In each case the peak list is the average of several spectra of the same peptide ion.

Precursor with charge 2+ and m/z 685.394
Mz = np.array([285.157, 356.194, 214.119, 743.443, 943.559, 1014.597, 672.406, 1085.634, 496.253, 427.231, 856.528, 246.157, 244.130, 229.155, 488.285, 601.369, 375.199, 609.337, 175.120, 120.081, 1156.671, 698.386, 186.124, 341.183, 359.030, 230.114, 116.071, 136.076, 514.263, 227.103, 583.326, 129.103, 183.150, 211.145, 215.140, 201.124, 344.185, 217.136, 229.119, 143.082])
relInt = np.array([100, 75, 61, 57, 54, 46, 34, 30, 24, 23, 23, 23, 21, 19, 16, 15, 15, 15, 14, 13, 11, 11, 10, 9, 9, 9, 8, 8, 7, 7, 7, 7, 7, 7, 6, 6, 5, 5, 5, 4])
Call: (carb)-GIAAASLAAILEAR
Reliability: 0.99
Next best: -
PTMs: carbamylation on the N-terminus
Formula: C59H104N18O19
Explained intensity: 83%
Bonds covered: 12 of 13
Source protein: CTP synthase (pyrG, P0A7E5)
Peak assignments: y1 (175.120), y2 (246.157), y3 (375.199), y4 (488.285), y5 (601.369), y6 (672.406), y7 (743.443), y8 (856.528), y9 (943.559), y10 (1014.597), y11 (1085.634), y12 (1156.671), b2 (214.119), b3 (285.157), b4 (356.194), b5 (427.231), b6 (514.263), b8 (698.386), b6-H2O (496.253), b7-H2O (609.337), a2 (186.124), AA internal (143.082), SL internal (201.124), AAS internal (230.114)

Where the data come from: Taxonomy: Escherichia coli. These are HCD spectra.